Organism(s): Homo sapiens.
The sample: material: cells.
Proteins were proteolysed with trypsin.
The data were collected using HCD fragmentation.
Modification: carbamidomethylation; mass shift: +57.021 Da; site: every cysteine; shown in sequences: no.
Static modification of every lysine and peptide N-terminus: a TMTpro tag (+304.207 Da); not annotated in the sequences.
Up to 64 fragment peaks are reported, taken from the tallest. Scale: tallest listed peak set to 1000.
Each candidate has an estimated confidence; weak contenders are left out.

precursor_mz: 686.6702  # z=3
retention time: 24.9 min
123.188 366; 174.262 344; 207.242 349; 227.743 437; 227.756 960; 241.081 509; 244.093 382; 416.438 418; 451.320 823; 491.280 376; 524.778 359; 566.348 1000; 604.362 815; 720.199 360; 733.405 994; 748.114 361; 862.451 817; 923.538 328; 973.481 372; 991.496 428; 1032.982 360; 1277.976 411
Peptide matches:
#1 EGIEEEDQEEDK (confidence 99%)
Calculated mass: 2056.9934 Da; Precursor error: -2.2 ppm; Share of listed intensity explained: 52%; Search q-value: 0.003; Taxon: Homo sapiens
Fragment matches: int DQ = 244.093 | y(1) = 451.320 | b(2) = 491.280 | y(2) = 566.348 | b(3) = 604.362 | b(4) = 733.405 | b(5) = 862.451 | b(6)-H2O = 973.481 | b(6) = 991.496